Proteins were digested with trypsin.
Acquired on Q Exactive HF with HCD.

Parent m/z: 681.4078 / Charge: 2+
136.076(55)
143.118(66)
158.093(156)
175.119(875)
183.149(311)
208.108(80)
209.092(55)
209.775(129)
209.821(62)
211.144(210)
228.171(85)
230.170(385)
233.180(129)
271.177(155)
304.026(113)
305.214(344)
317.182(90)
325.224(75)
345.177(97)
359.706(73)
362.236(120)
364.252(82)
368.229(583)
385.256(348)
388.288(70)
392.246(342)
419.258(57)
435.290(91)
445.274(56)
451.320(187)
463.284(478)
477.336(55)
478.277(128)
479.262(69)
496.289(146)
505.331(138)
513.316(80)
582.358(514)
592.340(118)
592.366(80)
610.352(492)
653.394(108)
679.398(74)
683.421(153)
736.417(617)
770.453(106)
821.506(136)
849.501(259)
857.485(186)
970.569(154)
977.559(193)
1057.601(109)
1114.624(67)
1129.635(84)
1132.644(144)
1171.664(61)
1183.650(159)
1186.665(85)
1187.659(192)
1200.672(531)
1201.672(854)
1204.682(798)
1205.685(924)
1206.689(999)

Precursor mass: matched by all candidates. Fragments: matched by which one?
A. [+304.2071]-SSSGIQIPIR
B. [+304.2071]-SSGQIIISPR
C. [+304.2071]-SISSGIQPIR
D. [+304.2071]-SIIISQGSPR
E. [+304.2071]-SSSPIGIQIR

C, which is [+304.2071]-SISSGIQPIR. Totals of matched b and y ions: 6 for A, 3 for B, 14 for C, 5 for D and 3 for E.

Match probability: 0.99
Annotated peaks: 158.093 (y1-NH3) | 175.119 (y1) | 271.177 (y2-NH3) | 305.214 (tag ion) | 345.177 (internal-ISSG) | 364.252 (a1) | 368.229 (y3-NH3) | 385.256 (y3) | 392.246 (b1) | 477.336 (a2) | 496.289 (y4-NH3) | 505.331 (b2) | 513.316 (y4) | 592.366 (b3) | 679.398 (b4) | 683.421 (y6) | 736.417 (b5) | 770.453 (y7) | 821.506 (a6) | 849.501 (b6) | 857.485 (y8) | 970.569 (y9) | 977.559 (b7)